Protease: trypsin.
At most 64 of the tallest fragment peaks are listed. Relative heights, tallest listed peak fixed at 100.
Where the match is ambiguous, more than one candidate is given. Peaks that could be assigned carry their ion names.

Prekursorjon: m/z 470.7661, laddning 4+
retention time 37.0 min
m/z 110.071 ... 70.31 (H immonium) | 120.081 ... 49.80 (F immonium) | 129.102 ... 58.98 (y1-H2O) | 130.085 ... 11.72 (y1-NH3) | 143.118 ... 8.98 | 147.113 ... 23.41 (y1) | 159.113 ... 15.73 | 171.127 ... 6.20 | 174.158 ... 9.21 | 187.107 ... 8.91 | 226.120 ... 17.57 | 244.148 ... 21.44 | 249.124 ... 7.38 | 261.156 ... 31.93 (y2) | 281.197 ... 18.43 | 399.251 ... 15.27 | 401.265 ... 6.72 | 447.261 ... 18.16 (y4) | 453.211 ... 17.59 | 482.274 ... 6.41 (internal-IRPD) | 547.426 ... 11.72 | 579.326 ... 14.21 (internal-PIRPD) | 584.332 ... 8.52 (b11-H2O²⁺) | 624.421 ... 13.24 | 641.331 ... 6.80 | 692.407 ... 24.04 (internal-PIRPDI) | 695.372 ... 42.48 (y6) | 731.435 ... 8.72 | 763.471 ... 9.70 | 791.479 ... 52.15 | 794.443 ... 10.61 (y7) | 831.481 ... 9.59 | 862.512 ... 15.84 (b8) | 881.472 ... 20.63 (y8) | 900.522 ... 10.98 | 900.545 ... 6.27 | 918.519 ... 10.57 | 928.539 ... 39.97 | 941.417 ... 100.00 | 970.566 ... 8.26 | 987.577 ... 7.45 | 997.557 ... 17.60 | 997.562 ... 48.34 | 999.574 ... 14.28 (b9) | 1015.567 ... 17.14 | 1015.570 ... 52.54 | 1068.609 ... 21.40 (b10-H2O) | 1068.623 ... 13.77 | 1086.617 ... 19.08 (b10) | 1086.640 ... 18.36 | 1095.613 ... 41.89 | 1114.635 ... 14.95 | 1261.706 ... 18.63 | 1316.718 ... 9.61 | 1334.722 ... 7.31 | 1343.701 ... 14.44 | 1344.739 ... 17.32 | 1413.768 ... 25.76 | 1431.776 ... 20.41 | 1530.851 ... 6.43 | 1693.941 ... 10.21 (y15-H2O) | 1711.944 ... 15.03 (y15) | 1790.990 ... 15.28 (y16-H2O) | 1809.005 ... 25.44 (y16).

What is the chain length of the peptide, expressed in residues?
Number of residues: 17.

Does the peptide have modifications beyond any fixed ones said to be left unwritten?
The answer is no.

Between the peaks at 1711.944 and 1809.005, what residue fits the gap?
The two peaks differ by 97.061; this matches proline (P), residue mass 97.053.

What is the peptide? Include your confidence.
APIRPDIVHSVFTSVNK
Confidence: 99%

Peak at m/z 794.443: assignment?
The ion at m/z 794.443 is y7, corresponding to the last 7 residues (VFTSVNK), charge 1+.